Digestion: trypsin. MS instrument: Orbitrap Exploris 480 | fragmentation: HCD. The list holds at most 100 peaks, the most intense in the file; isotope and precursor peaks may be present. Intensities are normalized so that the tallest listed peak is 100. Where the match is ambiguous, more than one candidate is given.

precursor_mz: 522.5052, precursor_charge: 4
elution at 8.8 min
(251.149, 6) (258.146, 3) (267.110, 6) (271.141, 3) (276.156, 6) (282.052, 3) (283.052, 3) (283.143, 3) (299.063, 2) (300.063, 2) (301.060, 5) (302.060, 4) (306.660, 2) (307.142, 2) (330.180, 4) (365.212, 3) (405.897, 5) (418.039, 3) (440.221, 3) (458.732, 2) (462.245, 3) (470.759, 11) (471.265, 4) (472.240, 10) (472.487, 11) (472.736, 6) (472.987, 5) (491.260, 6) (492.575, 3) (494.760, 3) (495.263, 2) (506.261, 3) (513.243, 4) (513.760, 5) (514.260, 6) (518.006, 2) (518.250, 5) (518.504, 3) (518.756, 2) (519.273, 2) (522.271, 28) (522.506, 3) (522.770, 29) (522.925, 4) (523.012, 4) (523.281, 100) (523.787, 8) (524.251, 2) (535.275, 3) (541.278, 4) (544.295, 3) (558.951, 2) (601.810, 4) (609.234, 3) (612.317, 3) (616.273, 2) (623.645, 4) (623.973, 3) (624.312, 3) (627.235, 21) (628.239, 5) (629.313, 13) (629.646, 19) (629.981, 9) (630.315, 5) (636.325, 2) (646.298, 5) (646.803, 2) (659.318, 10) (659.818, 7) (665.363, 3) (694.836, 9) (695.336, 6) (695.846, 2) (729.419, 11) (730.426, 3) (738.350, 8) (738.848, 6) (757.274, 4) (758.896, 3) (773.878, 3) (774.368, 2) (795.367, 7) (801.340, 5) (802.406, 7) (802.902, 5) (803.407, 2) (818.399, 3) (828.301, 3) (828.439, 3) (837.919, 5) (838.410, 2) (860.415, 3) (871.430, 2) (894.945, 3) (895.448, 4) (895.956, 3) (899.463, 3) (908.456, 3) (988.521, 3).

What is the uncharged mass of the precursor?
2085.992 Da, found by subtracting 1.00728 from the m/z and multiplying the difference by 4.

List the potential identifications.
SNPNASADDVKSHAESTTKK, 99%

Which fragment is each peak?
271.141: a3, 330.180: y9(3+), 405.897: y11(3+), 472.240: y18(4+), 472.487: y18(4+) isotope, 472.736: y18(4+) 2nd isotope, 472.987: y18(4+) 3rd isotope, 494.760: y9(2+), 495.263: y9(2+) isotope, 506.261: y14(3+), 518.006: prec-H2O(4+), 518.250: prec-NH3(4+), 518.504: prec-NH3(4+) isotope, 518.756: prec-NH3(4+) 2nd isotope, 522.506: prec(4+), 535.275: y15(3+), 558.951: y16(3+), 629.313: y18(3+), 629.646: y18(3+) isotope, 629.981: y18(3+) 2nd isotope, 630.315: y18(3+) 3rd isotope, 758.896: y14(2+), 802.406: y15(2+), 802.902: y15(2+) isotope, 803.407: y15(2+) 2nd isotope, 837.919: y16(2+), 894.945: y17(2+), 895.448: y17(2+) isotope, 895.956: y17(2+) 2nd isotope, 988.521: y9